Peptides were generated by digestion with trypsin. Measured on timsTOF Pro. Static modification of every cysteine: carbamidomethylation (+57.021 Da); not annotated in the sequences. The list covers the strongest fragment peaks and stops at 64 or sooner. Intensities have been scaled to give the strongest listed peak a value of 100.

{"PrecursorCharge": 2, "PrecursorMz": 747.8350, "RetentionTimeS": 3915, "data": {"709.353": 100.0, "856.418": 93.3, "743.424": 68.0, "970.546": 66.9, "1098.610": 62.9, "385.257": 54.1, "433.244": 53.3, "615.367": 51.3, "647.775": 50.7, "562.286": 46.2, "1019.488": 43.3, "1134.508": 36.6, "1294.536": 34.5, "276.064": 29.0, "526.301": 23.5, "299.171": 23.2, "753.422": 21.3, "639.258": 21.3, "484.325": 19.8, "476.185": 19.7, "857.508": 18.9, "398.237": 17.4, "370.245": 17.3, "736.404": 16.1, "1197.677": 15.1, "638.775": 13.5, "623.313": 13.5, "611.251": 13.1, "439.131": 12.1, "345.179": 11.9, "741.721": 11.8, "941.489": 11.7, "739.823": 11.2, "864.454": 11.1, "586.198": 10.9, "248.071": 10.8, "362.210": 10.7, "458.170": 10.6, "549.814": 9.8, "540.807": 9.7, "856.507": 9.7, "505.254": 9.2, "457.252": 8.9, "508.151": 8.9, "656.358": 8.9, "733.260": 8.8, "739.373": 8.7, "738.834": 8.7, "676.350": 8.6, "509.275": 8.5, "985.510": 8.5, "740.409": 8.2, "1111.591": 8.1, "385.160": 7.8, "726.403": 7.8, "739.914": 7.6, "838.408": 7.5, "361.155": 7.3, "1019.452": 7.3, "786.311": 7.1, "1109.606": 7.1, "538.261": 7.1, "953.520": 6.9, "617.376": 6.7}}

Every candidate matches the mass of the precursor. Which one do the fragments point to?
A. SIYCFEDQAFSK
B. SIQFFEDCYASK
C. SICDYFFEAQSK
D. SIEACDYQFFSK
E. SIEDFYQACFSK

SICDYFFEAQSK, candidate C. b and y ions that find a matching peak: 2 for A, 3 for B, 12 for C, 2 for D and 2 for E.

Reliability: 0.99
Assignments: y(6) at 709.35 | y(7) at 856.42 | y(4) at 433.24 | y(10)^2 at 647.78 | y(5) at 562.29 | y(8) at 1019.49 | y(9) at 1134.51 | y(10) at 1294.54 | internal-CD at 276.06 | y(10)-NH3^2 at 639.26 | b(4) at 476.19 | y(10)-H2O^2 at 638.78 | internal-CDY at 439.13 | y(3)-NH3 at 345.18 | internal-CDYF at 586.20 | internal-CD-CO at 248.07 | y(3) at 362.21 | b(4)-H2O at 458.17 | precursor-H2O^2 at 738.83 | y(7)-H2O at 838.41 | b(3) at 361.16 | b(6) at 786.31